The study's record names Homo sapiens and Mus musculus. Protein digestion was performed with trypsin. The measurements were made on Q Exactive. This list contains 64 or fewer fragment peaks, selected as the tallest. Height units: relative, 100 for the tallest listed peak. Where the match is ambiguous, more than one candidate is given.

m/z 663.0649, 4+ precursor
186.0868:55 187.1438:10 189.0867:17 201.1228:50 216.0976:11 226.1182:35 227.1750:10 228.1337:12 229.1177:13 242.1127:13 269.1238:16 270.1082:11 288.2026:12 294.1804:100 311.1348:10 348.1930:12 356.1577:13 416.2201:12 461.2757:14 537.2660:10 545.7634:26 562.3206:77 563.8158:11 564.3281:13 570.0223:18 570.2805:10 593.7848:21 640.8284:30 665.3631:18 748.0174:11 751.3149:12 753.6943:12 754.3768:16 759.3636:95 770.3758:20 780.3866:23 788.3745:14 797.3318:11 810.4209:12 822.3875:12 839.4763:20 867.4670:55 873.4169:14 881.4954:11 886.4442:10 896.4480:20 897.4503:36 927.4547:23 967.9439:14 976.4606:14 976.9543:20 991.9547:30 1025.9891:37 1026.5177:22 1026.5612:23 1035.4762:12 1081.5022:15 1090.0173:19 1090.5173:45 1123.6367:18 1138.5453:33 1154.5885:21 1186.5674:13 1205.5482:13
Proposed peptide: NATSPQVQRPSFMDYFDKQDFK
Confidence: 0.99
Lower-ranked matches: none in contention
Modified residues: none
Formula: C118H173N31O37S
Calculated monoisotopic mass: 2648.2329 Da
Intensity explained: 47%
Annotated peaks:
186.0868 → b2
189.0867 → internal TS
226.1182 → internal PQ
228.1337 → internal QV
269.1238 → b3-H2O
270.1082 → b3-NH3
294.1804 → y2
356.1577 → b4-H2O
537.2660 → y4
545.7634 → y8++
665.3631 → y5
759.3636 → y18+++
780.3866 → y6
788.3745 → y19+++
927.4547 → y7
967.9439 → y15-NH3++
976.4606 → y15++
976.9543 → y15++ 13C
1025.9891 → y16++
1081.5022 → y17-NH3++
1090.0173 → y17++
1090.5173 → y8
1138.5453 → y18++
1205.5482 → y9